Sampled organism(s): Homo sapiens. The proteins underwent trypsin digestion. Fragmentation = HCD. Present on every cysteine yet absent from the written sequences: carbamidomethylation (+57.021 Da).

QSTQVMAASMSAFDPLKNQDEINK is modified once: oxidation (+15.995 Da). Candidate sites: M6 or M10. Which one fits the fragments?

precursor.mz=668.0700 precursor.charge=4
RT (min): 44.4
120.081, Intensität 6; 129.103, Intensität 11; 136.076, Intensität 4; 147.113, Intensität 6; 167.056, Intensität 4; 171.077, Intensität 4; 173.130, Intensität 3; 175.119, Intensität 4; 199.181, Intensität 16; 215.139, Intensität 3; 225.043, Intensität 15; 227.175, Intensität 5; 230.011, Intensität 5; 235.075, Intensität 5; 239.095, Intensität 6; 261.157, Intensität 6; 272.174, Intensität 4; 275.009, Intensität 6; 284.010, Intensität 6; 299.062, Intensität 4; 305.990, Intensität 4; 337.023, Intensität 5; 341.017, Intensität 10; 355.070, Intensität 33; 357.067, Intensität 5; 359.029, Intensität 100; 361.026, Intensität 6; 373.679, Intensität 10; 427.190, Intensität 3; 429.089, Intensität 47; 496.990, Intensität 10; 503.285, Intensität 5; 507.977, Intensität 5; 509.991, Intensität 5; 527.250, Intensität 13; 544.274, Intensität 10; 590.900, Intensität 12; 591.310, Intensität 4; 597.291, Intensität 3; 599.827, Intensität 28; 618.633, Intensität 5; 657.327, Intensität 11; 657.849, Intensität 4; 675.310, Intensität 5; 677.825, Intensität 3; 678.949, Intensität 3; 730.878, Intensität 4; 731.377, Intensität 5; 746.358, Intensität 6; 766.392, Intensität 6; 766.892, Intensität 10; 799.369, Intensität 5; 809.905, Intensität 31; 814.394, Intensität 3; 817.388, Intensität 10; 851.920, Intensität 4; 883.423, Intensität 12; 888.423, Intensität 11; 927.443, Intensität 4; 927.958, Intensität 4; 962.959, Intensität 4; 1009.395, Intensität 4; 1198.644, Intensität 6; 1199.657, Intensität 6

M10 is the site: QSTQVMAASM(ox)SAFDPLKNQDEINK. Judged by b6 at 675.310, b8 at 817.388 and y15^2 at 883.423, the fit is to M10 and not to M6.

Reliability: 0.99
Peak annotations:
Imm-F 120.08
y1-H2O 129.10
y1 147.11
y2 261.16
b4-H2O 427.19
y4 503.29
b5-NH3 527.25
b5 544.27
y10-NH3^2 591.31
y10^2 599.83
y11^2 657.33
b6 675.31
y12^2 730.88
y12^2 iso1 731.38
b7 746.36
y13^2 766.39
y13^2 iso1 766.89
b8-H2O 799.37
y14^2 809.91
b8 817.39
y15^2 883.42
y10 1198.64
y10 iso1 1199.66